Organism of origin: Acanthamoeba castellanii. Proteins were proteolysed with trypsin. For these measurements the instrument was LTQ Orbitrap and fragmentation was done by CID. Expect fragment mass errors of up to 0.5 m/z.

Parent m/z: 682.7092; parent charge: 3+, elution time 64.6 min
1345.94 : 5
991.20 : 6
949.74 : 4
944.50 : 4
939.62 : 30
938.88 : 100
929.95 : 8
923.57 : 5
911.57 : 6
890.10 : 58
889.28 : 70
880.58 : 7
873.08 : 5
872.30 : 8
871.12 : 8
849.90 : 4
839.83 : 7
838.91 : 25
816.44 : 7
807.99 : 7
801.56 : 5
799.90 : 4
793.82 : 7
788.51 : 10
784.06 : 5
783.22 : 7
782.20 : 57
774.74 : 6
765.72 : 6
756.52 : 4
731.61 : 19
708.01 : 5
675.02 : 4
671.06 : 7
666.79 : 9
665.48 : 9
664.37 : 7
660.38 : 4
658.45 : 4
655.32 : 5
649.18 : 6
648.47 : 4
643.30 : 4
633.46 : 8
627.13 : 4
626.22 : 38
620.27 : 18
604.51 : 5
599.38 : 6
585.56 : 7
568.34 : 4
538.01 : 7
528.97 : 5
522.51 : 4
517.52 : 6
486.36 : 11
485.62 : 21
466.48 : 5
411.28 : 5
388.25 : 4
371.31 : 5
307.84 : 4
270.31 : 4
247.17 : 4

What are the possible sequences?
AVVTITEYLSHVESTLVGK
Est. probability: 99%
Runners-up: none in contention

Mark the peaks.
y17^2 = 938.88; y16^2 = 889.28; y14^2 = 782.20; y17^3 = 626.22; y15^2 = 838.91; y9^2 = 485.62; y13^2 = 731.61; y17-H2O^3 = 620.27; y12^2 = 666.79; b16^2 = 872.30; y5 = 517.52; y10^2 = 528.97; y6 = 604.51; b4 = 371.31; b3 = 270.31

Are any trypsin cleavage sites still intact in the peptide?
There are none.

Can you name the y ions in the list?
y5, y6, y9, y10, y12, y13, y14, y15, y16 and y17.

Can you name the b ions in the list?
b3, b4 and b16.